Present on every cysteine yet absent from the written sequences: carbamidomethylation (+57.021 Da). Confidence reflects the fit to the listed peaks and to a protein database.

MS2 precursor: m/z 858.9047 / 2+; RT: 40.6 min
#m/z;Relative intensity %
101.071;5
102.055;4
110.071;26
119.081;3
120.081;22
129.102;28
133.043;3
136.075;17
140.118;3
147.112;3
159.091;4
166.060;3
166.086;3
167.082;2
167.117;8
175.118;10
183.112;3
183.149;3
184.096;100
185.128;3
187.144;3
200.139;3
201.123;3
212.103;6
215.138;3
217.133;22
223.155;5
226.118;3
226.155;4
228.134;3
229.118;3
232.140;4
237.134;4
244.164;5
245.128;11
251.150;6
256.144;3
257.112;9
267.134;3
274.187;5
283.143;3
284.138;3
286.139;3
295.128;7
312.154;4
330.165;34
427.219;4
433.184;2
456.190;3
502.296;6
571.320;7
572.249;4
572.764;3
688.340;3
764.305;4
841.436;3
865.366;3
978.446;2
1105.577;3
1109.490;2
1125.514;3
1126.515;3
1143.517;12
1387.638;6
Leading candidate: TK[Succinyl]PFPWGDGNHTLF (prob. 40%)
Annotation: 110.071: H immonium, 120.081: F immonium, 159.091: W immonium, 166.086: y1+, 312.154: b2-H2O+, 330.165: b2+, 427.219: b3+, 456.190: internal PWGD, 688.340: y6+, 1125.514: y10-H2O+, 1126.515: y10-H2O+ isotope, 1143.517: y10+, 1387.638: y12+

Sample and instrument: Species sampled: Mus musculus. The sample: strain: C57BL/6; material: brain tissue; treatment: sham (saline injection); time: 3 days after surgery; extract: succinyllysine-enriched peptides. The sample was digested using trypsin. The measurements used Q Exactive HF as the mass spectrometer and HCD for fragmentation.